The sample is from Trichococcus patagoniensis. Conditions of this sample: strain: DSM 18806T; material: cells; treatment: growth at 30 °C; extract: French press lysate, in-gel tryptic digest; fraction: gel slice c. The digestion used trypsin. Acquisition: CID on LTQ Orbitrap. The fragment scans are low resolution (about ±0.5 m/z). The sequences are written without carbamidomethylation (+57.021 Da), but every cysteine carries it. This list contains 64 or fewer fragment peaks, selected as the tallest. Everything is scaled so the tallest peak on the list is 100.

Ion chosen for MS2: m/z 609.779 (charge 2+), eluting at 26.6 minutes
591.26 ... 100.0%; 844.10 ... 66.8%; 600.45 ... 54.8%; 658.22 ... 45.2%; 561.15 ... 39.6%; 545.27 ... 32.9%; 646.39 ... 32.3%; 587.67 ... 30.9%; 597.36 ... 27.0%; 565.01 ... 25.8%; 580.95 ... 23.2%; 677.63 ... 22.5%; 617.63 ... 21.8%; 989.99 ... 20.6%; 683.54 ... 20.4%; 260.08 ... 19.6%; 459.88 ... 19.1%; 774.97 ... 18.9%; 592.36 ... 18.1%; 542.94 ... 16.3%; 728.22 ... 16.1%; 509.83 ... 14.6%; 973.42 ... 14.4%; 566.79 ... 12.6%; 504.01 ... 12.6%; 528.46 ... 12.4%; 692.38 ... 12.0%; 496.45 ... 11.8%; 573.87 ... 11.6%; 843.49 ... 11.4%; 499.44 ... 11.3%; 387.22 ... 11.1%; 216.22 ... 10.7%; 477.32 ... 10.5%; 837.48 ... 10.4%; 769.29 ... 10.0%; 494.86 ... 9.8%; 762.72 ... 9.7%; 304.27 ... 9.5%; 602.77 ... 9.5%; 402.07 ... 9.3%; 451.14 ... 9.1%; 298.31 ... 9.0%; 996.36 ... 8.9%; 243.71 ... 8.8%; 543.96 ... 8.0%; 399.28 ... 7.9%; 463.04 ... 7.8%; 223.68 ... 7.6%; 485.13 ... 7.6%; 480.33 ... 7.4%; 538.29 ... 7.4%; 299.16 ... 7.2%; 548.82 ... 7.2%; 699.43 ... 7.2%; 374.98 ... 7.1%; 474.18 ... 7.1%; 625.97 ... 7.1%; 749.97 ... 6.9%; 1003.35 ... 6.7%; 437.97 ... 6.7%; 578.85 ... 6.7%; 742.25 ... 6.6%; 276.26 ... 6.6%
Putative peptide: AGDMWGPEVEK
Assignment confidence: firm, 99%
Modified residues: none | Formula: C53H79N13O18S | Explained intensity: 23% | Bonds covered: 3 of 10 | Observed mass: 1217.543 Da
Peaks accounted for: 504.01 (y4+); 658.22 (y6+); 243.71 (b3+); 561.15 (b5+); 542.94 (b5-H2O+); 844.10 (y7+ or b8+); 600.45 (precursor-H2O++)